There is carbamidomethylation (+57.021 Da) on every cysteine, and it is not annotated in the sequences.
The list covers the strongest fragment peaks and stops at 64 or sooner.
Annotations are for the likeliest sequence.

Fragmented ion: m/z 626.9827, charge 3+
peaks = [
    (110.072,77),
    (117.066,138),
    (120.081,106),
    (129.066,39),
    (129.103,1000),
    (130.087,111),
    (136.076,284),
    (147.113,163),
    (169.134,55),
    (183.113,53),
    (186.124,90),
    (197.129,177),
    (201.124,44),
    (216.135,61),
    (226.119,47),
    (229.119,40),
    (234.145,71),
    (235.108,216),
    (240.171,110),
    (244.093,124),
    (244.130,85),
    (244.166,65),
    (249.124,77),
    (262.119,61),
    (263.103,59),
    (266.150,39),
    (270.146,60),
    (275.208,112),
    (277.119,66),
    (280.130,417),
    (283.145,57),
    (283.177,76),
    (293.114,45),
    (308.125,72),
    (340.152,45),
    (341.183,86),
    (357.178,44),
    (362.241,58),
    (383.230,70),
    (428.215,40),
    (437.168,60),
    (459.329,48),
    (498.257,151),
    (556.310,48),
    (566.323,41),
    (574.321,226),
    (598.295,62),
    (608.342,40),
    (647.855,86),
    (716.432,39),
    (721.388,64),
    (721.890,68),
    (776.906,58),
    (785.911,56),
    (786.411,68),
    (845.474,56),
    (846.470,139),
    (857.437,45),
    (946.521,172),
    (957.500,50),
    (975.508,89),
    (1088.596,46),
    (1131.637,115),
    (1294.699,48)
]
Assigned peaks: nothing assigned
Proposed sequence: no reliable match
Precursor neutral mass: 1877.926 Da

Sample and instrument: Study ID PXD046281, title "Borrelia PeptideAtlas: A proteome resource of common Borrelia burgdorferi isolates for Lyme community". Species sampled: Borreliella burgdorferi. Sample conditions: run type: fraction series; strain: B31-5A4; extract: total proteome, high pH reversed-phase fractionation; fraction: fraction 11.